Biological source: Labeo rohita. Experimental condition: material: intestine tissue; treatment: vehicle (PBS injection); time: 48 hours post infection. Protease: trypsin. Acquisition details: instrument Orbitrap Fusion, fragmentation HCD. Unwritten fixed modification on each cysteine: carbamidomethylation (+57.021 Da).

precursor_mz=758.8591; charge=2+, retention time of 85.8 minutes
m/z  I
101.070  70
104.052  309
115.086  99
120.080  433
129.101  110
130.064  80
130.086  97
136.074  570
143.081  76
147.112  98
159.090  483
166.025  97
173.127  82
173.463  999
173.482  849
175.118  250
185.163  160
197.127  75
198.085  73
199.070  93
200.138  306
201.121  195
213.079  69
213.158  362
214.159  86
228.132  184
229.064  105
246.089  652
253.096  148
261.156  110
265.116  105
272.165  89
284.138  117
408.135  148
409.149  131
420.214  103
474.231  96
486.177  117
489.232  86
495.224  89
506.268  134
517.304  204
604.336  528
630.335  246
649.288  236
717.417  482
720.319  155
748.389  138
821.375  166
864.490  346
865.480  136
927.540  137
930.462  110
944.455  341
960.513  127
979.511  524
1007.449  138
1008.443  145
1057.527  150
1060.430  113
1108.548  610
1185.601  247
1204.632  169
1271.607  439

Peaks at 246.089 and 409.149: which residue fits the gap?
The spacing comes out at 163.060. That corresponds to tyrosine (Y), residue mass 163.063.

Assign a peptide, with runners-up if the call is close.
MNYEDFLSGAITR (99%)

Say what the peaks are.
- y1+, 175.118
- y5+, 517.304
- y6+, 604.336
- y7+, 717.417
- y8+, 864.490
- y9+, 979.511
- y10+, 1108.548
- y11+, 1271.607
- b2+, 246.089
- b3+, 409.149
- b2-NH3+, 229.064
- internal-YED, 408.135
- Imm-M, 104.052
- Imm-F, 120.080
- Imm-Y, 136.074

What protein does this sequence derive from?
Peflin (ROHU_020931, A0A498N3Q8), residues 256 to 268; it is shared, with other genes numbering 1.

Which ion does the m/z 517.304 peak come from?
mz=517.304; ion=y5+; description=the last 5 residues (GAITR), charge 1+